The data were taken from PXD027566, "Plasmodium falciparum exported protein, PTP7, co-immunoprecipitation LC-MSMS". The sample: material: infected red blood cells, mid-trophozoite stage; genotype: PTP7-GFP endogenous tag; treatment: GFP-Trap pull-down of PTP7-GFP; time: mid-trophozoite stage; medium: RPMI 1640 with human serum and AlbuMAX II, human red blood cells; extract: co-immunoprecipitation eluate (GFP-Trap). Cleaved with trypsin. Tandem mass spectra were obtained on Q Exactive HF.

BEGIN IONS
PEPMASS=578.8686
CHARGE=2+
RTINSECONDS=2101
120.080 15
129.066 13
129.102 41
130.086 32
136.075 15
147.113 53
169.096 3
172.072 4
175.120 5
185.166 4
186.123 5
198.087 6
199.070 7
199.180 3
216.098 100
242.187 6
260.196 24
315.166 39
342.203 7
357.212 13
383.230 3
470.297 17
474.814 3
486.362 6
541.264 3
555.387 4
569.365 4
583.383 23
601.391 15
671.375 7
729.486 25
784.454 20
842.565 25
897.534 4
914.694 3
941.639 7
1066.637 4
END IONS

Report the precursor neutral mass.
Using (m/z − 1.00728) × 2, the mass is 1155.723 Da.

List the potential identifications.
TNVIKDIILK
P(correct): 0.99

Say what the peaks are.
129.102 y1-H2O+ | 130.086 y1-NH3+ | 147.113 y1+ | 198.087 b2-H2O+ | 199.070 b2-NH3+ | 216.098 b2+ | 242.187 y2-H2O+ | 260.196 y2+ | 315.166 b3+ | 342.203 internal-DII | 357.212 internal-IKD | 470.297 internal-IKDI | 486.362 y4+ | 583.383 y5-H2O+ | 601.391 y5+ | 671.375 b6+ | 729.486 y6+ | 784.454 b7+ | 842.565 y7+ | 897.534 b8+ | 941.639 y8+